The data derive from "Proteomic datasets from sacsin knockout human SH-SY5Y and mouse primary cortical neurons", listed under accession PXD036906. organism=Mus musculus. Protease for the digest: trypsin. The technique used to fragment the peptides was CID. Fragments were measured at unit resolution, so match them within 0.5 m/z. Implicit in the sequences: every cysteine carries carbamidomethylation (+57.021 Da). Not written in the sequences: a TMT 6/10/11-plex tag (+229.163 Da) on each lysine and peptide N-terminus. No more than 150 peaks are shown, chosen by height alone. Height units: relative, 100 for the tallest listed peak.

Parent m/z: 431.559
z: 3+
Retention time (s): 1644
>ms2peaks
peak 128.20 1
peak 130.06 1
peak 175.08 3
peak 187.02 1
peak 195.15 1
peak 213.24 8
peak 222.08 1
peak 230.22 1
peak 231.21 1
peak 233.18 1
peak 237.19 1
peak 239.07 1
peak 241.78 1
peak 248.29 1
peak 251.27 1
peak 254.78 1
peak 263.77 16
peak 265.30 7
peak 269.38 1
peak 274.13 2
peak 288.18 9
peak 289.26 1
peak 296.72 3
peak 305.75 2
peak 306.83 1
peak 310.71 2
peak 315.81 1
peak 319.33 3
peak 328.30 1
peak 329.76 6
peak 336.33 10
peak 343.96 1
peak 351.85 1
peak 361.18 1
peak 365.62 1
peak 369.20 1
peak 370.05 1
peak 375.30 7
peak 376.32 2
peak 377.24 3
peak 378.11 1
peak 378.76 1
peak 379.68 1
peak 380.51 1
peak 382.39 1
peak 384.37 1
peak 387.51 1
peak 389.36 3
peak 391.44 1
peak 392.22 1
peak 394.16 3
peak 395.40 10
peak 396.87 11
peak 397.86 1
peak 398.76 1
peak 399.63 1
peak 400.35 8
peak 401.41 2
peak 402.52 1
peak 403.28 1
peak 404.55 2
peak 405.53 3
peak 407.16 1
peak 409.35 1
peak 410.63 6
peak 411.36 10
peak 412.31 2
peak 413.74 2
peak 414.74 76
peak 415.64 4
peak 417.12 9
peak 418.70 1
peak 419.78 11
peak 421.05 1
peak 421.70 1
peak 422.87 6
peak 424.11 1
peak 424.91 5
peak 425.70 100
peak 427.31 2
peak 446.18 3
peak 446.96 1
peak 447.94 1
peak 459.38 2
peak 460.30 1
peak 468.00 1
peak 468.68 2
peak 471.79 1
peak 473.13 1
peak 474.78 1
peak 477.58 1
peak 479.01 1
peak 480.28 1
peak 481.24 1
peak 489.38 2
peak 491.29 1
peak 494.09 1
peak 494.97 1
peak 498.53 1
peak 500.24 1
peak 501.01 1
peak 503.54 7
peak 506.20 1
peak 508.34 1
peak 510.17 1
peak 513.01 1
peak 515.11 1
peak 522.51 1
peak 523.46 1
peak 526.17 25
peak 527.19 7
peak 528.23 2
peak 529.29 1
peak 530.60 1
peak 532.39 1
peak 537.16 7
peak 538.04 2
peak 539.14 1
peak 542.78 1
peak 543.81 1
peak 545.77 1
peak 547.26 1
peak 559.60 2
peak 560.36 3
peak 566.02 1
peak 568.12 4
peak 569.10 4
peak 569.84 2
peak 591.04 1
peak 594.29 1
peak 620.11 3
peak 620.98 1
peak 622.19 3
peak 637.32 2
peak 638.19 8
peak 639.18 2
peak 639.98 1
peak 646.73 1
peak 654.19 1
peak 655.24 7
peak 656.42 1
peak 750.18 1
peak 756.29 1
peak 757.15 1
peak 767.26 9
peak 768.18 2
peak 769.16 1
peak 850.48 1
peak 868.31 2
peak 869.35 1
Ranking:
  FCTETHLR (confidence 99%)
Chemical formula: C53[13C]4H90N15[15N]O16S
Calculated monoisotopic mass: 1291.6546 Da
Cleavages seen: 7 of 7
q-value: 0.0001
Protein match: TBC1 domain family, member 16 (Tbc1d16, A2ABG4)
Species: Mus musculus
Precursor neutral mass: 1291.655 Da
Residues whose order the peaks leave open: none
Matched peaks: 175.08 = y1, 288.18 = y2, 526.17 = y4, 263.77 = y4 2+, 655.24 = y5, 377.24 = b1, 537.16 = b2, 638.19 = b3, 767.26 = b4, 868.31 = b5, 213.24 = y3 2+ or y5-H2O 3+, 378.11 = b1 M+1, 527.19 = y4 M+1, 538.04 = b2 M+1, 639.18 = b3 M+1, 656.42 = y5 M+1, 768.18 = b4 M+1, 869.35 = b5 M+1